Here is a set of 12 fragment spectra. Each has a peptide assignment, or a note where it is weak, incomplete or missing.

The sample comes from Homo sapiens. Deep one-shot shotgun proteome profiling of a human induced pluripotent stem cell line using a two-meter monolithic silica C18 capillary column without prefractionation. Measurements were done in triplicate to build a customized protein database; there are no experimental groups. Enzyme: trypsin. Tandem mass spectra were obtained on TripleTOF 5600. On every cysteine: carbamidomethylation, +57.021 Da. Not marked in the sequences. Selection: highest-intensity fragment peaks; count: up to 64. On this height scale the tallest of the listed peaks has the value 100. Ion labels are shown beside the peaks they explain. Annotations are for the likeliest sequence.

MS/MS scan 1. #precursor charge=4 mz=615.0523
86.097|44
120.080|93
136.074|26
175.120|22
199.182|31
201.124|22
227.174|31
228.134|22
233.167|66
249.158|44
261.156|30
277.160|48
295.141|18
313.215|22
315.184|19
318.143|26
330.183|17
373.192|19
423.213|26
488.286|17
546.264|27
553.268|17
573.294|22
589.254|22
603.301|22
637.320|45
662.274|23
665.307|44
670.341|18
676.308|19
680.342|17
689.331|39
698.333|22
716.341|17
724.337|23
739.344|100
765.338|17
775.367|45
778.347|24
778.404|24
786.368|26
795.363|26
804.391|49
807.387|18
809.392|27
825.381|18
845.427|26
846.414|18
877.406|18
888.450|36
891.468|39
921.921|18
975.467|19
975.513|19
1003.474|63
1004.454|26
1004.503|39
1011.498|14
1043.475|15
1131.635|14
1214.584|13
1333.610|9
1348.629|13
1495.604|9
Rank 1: unidentified

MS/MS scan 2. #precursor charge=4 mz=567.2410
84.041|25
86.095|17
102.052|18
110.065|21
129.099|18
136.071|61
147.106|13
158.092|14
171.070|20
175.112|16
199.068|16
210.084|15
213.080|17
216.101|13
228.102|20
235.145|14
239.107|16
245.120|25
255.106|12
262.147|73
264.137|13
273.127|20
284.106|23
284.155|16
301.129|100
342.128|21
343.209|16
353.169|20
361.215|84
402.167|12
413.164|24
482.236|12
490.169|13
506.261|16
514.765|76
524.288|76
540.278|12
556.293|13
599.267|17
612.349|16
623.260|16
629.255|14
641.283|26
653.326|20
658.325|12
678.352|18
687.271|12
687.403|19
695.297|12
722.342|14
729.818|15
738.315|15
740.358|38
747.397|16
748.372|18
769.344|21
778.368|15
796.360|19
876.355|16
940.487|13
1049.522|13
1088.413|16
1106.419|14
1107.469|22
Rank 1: unassigned

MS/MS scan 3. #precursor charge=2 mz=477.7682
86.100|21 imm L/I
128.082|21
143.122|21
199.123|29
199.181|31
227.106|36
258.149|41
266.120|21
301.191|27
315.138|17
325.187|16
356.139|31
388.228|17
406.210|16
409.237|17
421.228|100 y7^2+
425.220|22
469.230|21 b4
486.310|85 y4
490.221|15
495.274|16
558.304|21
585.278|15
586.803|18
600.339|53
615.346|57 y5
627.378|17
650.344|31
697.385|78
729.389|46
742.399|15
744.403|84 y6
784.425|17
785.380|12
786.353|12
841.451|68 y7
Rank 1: LPEEPITR
Estimated probability: 75%
Also possible: none found

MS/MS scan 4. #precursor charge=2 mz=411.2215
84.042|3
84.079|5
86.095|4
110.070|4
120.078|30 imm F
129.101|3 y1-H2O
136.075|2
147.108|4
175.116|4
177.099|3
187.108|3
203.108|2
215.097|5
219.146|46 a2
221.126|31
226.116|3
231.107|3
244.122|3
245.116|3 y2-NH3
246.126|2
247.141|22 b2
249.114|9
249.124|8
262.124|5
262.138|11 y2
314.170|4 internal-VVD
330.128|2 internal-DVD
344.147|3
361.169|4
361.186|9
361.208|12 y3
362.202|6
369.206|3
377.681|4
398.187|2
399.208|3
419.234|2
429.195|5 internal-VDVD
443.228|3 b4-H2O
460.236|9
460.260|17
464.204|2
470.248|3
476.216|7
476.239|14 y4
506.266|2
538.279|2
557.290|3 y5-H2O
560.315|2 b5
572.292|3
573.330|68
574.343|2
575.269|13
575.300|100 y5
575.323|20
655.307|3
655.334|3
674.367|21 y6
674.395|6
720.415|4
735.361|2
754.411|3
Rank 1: FVVDVDK
Estimated probability: 85%
Also possible: none found
Elemental formula: C38H60N8O12 | Error: -5.6 ppm | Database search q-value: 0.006

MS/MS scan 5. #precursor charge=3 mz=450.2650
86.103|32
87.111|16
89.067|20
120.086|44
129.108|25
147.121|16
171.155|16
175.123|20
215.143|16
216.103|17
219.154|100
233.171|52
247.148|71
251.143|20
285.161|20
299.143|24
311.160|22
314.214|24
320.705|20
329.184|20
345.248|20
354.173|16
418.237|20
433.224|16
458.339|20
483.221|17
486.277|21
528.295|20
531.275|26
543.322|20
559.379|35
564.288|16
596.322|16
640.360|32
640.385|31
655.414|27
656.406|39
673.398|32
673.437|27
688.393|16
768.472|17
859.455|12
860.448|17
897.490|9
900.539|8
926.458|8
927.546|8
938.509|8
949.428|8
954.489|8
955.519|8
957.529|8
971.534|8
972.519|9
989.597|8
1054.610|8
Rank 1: no peptide assigned

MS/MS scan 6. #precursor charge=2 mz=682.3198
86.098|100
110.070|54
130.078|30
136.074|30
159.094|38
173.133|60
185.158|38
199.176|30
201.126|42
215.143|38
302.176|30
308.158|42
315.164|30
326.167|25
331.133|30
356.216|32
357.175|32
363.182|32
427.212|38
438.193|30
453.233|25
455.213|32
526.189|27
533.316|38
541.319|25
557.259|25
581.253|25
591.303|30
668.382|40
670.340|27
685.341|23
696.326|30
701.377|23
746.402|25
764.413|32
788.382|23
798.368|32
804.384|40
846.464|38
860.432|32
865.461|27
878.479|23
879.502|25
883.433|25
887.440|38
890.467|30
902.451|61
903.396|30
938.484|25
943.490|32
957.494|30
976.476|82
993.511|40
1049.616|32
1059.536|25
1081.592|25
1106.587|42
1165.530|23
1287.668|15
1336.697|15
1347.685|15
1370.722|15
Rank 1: not identified

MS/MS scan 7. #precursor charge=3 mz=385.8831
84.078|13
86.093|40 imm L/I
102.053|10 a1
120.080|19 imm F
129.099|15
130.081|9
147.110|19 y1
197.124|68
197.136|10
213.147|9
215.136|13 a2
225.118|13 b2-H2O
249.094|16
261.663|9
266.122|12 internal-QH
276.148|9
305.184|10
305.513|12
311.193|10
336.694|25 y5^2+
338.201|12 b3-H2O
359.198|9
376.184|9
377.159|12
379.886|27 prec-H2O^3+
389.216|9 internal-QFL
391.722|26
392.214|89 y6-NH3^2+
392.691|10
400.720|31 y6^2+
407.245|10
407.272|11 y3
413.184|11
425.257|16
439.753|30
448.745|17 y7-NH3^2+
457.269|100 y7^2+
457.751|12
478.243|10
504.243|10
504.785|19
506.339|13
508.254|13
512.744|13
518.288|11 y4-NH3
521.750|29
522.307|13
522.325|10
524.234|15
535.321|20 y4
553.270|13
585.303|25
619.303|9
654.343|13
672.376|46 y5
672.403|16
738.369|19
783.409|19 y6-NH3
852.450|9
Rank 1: ELLQHQFLK
Estimated probability: 90%
Also possible: none found
Elemental formula: C54H86N14O14 | Error: -15.0 ppm | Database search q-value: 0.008

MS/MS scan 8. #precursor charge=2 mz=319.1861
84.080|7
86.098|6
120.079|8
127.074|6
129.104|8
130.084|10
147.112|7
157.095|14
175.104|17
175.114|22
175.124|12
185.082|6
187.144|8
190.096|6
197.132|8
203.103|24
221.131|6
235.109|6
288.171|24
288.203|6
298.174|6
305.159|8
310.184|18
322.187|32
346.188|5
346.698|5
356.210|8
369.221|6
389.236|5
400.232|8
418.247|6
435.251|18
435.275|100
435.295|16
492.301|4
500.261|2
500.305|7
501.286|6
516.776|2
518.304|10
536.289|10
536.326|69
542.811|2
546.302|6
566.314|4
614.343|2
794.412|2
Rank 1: no peptide assigned

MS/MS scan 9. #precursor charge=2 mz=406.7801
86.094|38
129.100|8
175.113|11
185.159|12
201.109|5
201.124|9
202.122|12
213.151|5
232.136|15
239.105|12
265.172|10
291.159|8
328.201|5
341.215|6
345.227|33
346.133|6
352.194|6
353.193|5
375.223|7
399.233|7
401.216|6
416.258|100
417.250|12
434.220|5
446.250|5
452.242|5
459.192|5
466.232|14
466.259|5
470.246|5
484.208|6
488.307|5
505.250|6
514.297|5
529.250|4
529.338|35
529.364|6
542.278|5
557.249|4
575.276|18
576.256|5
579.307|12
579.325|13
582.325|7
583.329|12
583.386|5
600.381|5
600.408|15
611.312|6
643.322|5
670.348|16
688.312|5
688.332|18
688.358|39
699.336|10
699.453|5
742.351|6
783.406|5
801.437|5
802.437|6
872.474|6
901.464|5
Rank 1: no confident match

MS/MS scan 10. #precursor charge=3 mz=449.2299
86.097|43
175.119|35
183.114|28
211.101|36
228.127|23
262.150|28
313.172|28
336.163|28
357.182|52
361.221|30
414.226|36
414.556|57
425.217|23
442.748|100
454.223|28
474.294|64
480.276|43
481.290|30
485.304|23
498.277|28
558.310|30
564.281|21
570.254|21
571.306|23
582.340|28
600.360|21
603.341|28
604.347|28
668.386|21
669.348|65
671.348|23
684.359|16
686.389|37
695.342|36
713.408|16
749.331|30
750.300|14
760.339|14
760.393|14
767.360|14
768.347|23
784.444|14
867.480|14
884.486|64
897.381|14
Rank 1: no reliable match

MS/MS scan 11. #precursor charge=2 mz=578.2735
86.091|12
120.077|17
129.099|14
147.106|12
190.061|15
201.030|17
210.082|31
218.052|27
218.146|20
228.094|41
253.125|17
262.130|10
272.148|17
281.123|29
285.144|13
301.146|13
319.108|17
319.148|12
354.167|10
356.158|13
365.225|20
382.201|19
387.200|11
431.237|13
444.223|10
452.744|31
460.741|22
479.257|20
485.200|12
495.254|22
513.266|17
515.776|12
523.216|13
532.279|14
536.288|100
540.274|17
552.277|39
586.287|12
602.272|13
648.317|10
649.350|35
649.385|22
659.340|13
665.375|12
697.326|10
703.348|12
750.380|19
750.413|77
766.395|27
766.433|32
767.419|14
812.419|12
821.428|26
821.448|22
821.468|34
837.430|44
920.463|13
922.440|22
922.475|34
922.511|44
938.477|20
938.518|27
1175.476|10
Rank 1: none found

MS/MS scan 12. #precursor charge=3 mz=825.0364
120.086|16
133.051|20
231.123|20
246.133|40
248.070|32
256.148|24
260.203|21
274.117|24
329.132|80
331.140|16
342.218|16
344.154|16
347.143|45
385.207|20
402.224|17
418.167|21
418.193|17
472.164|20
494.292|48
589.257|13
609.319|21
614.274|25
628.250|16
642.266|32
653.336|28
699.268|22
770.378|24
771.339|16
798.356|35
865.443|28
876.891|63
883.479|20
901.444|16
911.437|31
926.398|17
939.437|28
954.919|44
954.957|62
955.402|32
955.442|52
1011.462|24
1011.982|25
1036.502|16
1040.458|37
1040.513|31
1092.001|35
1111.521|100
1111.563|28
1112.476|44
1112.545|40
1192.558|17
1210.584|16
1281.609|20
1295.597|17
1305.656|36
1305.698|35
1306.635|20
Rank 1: no peptide assigned